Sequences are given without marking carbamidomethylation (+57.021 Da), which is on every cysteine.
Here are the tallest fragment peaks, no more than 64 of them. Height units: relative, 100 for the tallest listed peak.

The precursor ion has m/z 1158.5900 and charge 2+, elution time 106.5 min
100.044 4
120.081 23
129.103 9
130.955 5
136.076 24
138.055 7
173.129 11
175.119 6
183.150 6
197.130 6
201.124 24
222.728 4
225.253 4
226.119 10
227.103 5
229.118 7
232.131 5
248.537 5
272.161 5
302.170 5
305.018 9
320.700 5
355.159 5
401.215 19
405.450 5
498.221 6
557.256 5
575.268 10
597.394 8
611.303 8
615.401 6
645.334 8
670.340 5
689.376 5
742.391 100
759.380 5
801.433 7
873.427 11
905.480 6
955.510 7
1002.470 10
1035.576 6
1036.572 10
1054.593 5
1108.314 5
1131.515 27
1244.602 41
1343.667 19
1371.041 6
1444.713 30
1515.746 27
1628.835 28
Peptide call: TVASTDILATVLEEMPPFPER
Conf.: almost certain, 99%
Mods: none | Molecular formula: C103H166N24O34S | Calculated monoisotopic mass: 2315.1719 Da | Mass error: -2.8 ppm | Matched intensity: 69% | Cleavages seen: 15 of 20 | Protein match: AP-2 complex subunit alpha-2 (AP2A2, O94973) | Position in protein: 587-607 | Organism: Homo sapiens | Precursor neutral mass: 2315.165 Da | Stretches of unproven order: T1-V2, S4-D6, P17-F18, P19-E20
Peak identities: {"y1": 175.119, "y3": 401.215, "y5": 645.334, "y6": 742.391, "y7": 873.427, "y8": 1002.470, "y9": 1131.515, "y10": 1244.602, "y11": 1343.667, "y12": 1444.713, "y13": 1515.746, "y14": 1628.835, "b2": 201.124, "b3": 272.161, "b6": 575.268, "b8": 801.433, "b6-H2O": 557.256, "b7-H2O": 670.340, "b10-H2O": 955.510, "a2": 173.129, "int PE": 227.103, "int DI": 229.118, "immonium F": 120.081}

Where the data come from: Sample organism: Homo sapiens. Sample conditions: material: kidney tissue; method: LC-MS/MS, Q Exactive HF. Fragmentation technique: HCD.